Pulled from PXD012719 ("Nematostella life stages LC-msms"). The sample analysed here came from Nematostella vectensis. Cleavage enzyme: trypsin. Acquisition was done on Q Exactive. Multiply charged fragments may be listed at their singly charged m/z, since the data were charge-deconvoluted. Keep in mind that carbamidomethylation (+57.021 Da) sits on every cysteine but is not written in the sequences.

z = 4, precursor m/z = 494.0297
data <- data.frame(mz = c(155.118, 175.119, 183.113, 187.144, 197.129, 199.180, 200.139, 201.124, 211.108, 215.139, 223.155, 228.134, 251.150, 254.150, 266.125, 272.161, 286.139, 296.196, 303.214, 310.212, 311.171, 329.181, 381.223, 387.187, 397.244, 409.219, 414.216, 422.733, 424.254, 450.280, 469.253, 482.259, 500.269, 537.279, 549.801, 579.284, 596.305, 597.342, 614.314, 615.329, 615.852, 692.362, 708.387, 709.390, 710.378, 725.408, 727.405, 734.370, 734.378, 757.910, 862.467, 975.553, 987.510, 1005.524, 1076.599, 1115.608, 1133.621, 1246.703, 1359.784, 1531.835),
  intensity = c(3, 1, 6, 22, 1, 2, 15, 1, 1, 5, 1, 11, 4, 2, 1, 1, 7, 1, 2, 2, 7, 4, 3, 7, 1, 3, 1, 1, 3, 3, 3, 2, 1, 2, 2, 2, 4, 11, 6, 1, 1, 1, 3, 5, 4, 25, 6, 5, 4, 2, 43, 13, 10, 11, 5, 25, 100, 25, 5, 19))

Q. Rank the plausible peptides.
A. NLTLGDLIGTLHQFFRK (99%)

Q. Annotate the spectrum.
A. 1133.621: y9 | 862.467: y6 | 725.408: y5 | 1115.608: y9-H2O | 1246.703: y10 | 187.144: internal-LT-CO | 1531.835: y13 | 200.139: a2 | 975.553: y7 | 228.134: b2 | 311.171: b3-H2O | 387.187: internal-TLGD | 286.139: internal-LGD | 614.314: b6 | 727.405: b7 | 1359.784: y11 | 215.139: internal-LT | 1076.599: y8 | 709.390: b7-H2O | 710.378: b7-NH3 | 329.181: b3 | 596.305: b6-H2O | 251.150: internal-LH | 424.254: b4-H2O | 409.219: internal-GTLH | 708.387: y5-NH3 | 450.280: y3 | 482.259: b5-NH3 | 303.214: y2 | 757.910: y13-NH3++ | 254.150: internal-TLG-H2O | 223.155: internal-LH-CO | 615.852: b12-H2O++ | 211.108: b2-NH3 | 272.161: internal-TLG | 197.129: internal-LT-H2O | 266.125: internal-HQ

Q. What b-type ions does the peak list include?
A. b2, b3, b6 and b7.

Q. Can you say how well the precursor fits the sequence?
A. Referenced to the computed m/z of 494.0296, the error is +0.1 ppm.

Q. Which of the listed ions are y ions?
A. y2, y3, y5, y6, y7, y8, y9, y10, y11 and y13.

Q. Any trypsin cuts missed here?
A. 1, C-terminal to R16.